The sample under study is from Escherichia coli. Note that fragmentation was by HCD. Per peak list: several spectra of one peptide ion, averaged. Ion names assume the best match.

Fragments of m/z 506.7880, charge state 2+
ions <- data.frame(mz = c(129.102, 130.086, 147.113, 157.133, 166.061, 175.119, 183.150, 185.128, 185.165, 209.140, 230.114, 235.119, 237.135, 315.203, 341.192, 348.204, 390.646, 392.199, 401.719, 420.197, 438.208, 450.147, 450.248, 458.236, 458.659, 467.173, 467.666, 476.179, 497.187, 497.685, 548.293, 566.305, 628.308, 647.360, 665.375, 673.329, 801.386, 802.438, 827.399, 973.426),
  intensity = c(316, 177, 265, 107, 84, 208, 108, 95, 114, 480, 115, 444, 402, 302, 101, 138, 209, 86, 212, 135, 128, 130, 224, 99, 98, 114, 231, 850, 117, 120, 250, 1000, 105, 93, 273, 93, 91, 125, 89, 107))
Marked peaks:
y1-H2O 129.10
y1-NH3 130.09
y1 147.11
a2 183.15
y3 341.19
b3 348.20
y7++ 401.72
PQGH internal 420.20
y8++ 450.25
y5 566.31
y6 665.38
y7 802.44
Candidates, best first:
1. LPHVPQGHK: 99%
Mods: none | Calculated monoisotopic mass: 1011.5614 Da | Intensity explained: 36% | Bonds covered: 6 of 8 | Order taken from the database: P5-Q6, G7-H8